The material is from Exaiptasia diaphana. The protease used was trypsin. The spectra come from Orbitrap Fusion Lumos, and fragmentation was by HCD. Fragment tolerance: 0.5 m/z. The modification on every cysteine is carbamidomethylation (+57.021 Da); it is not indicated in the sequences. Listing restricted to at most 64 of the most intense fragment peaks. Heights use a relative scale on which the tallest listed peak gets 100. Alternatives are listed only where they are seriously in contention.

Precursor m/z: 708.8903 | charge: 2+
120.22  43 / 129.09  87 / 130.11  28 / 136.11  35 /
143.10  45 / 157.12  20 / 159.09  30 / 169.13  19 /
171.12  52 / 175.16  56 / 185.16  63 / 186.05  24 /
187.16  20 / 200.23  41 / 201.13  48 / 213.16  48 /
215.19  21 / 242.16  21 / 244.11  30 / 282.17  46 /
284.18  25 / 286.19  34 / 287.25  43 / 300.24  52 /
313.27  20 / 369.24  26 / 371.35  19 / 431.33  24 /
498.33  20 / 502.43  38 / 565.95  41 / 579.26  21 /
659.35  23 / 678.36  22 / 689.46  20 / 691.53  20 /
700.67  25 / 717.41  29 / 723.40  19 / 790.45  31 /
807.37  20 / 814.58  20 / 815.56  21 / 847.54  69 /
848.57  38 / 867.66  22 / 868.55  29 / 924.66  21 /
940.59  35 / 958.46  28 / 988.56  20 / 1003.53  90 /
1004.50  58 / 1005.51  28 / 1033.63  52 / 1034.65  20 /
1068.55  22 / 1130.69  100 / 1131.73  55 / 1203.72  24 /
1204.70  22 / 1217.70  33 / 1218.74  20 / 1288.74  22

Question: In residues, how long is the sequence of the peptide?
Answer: 13 amino acid residues.

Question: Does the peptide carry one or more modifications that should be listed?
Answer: No, nothing to report.

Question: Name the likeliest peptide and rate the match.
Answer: KASPWGGFVNVVR
Est. probability: 99%
Other candidates: none

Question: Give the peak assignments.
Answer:
m/z 175.16: y1
m/z 790.45: y7
m/z 847.54: y8
m/z 1033.63: y9
m/z 1130.69: y10
m/z 565.95: y10++
m/z 1217.70: y11
m/z 1288.74: y12
m/z 200.23: b2
m/z 287.25: b3
m/z 157.12: y1-H2O
m/z 120.22: immonium F
m/z 159.09: immonium W
m/z 848.57: y8 M+1
m/z 1034.65: y9 M+1
m/z 1131.73: y10 M+1
m/z 1218.74: y11 M+1

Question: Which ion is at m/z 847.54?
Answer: The ion y8 accounts for m/z 847.54: the last 8 residues (GGFVNVVR), charge 1+.

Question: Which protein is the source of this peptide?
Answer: Uncharacterized protein (A0A913YR76), residues 316 to 328; number of other genes with the same peptide: 24.

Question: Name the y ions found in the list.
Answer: y1, y7, y8, y9, y10, y11 and y12.